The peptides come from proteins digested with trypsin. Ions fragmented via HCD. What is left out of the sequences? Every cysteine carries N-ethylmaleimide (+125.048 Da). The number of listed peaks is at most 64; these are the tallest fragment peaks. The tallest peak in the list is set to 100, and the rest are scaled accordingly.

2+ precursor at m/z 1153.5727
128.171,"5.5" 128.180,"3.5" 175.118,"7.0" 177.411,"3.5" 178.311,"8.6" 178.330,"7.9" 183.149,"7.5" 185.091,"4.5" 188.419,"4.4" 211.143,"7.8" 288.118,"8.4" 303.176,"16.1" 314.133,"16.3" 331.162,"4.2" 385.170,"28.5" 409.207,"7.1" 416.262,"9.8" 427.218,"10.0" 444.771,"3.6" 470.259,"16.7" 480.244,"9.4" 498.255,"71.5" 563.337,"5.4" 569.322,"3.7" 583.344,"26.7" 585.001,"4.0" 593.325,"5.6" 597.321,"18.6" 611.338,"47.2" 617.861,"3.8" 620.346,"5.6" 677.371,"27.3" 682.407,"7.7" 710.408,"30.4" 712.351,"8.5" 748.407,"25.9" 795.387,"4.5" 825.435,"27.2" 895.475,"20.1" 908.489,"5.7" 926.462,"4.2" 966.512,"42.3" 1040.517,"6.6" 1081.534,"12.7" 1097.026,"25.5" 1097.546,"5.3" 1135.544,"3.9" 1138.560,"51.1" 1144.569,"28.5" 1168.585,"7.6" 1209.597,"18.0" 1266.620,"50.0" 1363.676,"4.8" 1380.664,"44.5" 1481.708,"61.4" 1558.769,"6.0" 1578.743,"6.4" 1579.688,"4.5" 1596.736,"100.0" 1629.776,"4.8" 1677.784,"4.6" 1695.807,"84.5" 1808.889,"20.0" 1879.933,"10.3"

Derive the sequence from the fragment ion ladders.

The precursor, m/z 1153.5727 with charge state 2+, has neutral mass 2305.131 Da.

Starting from water plus a proton (19.018), the y series reads from the C-terminus:
y1 175.118: +156.100 = R
y ion 303.176: +128.058 = a gap consistent with Q, or A + G
y ion 416.262: +113.086 = L/I
y ion 620.346: +204.084 = a gap consistent with F + G
y ion 677.371: +57.025 = G
y ion 748.407: +71.036 = A
y ion 895.475: +147.068 = F
y ion 966.512: +71.037 = A
y ion 1081.534: +115.022 = D
y ion 1138.560: +57.026 = G
y ion 1209.597: +71.037 = A
y ion 1266.620: +57.023 = G
y ion 1380.664: +114.044 = N
y ion 1481.708: +101.044 = T
y ion 1596.736: +115.028 = D
y ion 1695.807: +99.071 = V
y ion 1808.889: +113.082 = L/I
y ion 1879.933: +71.044 = A
Going from the last y ion to the whole peptide (MH+): 426.21 = an open gap

b ions in order from the N-terminus, measured from a proton (1.007):
b2 211.143: +210.136 = a gap consistent with L/I + P
b4 427.218: +216.075 = a gap consistent with D + T, or E + S
b5 498.255: +71.037 = A
b6 611.338: +113.083 = L/I
b7 710.408: +99.070 = V
b8 825.435: +115.027 = D
b10 1040.517: +215.082 = a gap consistent with N + T, or Q + S
b11 1097.546: +57.029 = G
b12 1168.585: +71.039 = A
b ion 1629.776: +461.191 = an open gap

These steps get as far as (210.136 Da)(216.075 Da)ALVDTNGAGDAFAG(204.084 Da)L(128.058 Da)R, leaving the gaps open. Mass does not tell L from I, so L stands for either.

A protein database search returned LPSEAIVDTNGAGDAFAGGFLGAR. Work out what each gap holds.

LP weighs 210.137, for the gap of 210.136.
SE weighs 216.075, for the gap of 216.075.
GF weighs 204.090, for the gap of 204.084.
GA weighs 128.059, for the gap of 128.058.
Peptide mass: 2305.134 Da (calculated).

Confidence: 99%
Interpreted peaks:
| m/z | ion |
|---|---|
| 175.118 | y1 |
| 303.176 | y3 |
| 416.262 | y4 |
| 620.346 | y6 |
| 677.371 | y7 |
| 748.407 | y8 |
| 895.475 | y9 |
| 966.512 | y10 |
| 1081.534 | y11 |
| 1138.560 | y12 |
| 1209.597 | y13 |
| 1266.620 | y14 |
| 1380.664 | y15 |
| 1481.708 | y16 |
| 1596.736 | y17 |
| 1695.807 | y18 |
| 1808.889 | y19 |
| 1879.933 | y20 |
| 1097.026 | y23++ |
| 211.143 | b2 |
| 427.218 | b4 |
| 498.255 | b5 |
| 611.338 | b6 |
| 710.408 | b7 |
| 825.435 | b8 |
| 1040.517 | b10 |
| 1097.546 | b11 |
| 1168.585 | b12 |
| 1629.776 | b17 |
| 1677.784 | y18-H2O |
| 409.207 | b4-H2O |
| 480.244 | b5-H2O |
| 593.325 | b6-H2O |
| 183.149 | a2 |
| 470.259 | a5 |
| 583.344 | a6 |
| 682.407 | a7 |
| 1144.569 | p-H2O++ |
| 185.091 | int. PS |
| 288.118 | int. SEA |
| 314.133 | int. PSE |
| 385.170 | int. PSEA |
| 597.321 | int. PSEAIV |